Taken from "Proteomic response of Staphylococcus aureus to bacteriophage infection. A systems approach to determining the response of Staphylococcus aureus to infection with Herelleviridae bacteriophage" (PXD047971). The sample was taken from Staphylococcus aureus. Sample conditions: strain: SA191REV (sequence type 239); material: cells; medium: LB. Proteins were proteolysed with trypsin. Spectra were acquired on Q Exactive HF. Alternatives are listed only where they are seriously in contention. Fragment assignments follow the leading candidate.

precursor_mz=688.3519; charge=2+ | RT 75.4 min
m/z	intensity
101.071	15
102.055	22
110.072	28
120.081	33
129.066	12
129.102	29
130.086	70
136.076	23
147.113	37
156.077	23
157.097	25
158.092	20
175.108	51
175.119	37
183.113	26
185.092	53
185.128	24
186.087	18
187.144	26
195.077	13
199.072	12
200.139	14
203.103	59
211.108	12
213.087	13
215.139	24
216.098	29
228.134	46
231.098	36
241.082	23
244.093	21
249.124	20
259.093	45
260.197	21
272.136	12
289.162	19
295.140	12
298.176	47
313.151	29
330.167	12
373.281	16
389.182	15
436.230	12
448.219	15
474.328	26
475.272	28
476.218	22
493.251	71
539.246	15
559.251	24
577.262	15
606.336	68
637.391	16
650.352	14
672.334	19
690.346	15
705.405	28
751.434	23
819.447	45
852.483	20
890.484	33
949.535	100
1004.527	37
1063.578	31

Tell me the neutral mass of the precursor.
The calculation (m/z − 1.00728) × 2 returns 1374.689 Da.

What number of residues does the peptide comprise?
The peptide is 13 residues long.

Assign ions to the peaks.
| m/z | ion |
|---|---|
| 175.119 | y1 +R |
| 289.162 | y3 +GG |
| 436.230 | y4 +F |
| 493.251 | y5 +G |
| 606.336 | y6 +I |
| 705.405 | y7 +V |
| 819.447 | y8 +N |
| 890.484 | y9 +A |
| 1004.527 | y10 +N |
| 259.093 | b2 +EE |
| 158.092 | y1-NH3 |
| 272.136 | y3-NH3 |
| 241.082 | b2-H2O |
| 539.246 | b5-H2O |
| 102.055 | a1 |
| 231.098 | a2 |
| 120.081 | imm(F) |

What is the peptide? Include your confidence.
EELNANVIGFGGR - very strong, 99%

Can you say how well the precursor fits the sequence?
Calculated m/z 688.3519 implies an error of +0.1 ppm.